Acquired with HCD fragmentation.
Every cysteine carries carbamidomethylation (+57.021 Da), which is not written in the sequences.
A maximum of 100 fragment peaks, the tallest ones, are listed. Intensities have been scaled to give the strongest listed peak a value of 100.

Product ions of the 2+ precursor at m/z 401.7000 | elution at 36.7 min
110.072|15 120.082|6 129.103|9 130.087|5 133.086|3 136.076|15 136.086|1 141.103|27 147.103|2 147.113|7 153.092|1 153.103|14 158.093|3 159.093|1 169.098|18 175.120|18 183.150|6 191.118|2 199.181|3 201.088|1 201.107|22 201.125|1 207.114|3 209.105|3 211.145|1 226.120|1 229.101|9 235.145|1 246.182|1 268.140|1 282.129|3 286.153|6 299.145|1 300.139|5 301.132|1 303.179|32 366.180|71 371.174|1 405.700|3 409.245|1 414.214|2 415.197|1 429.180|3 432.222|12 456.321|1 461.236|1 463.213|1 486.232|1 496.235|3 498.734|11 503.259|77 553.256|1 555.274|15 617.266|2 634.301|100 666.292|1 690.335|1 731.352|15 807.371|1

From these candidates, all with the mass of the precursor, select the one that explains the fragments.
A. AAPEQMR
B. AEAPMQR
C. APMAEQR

The answer is C.

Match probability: 99%
Matched peaks: a2 at 141.103; y1-17 at 158.093; b2 at 169.098; y1 at 175.120; internal AE at 201.088; internal PM-28 at 201.107; internal PM at 229.101; b3-18 at 282.129; y2-17 at 286.153; b3 at 300.139; y2 at 303.179; y6^2 at 366.180; b4 at 371.174; y3-18 at 414.214; y3-17 at 415.197; internal PMAE at 429.180; y3 at 432.222; y4-17 at 486.232; y4 at 503.259; y5 at 634.301; y6 at 731.352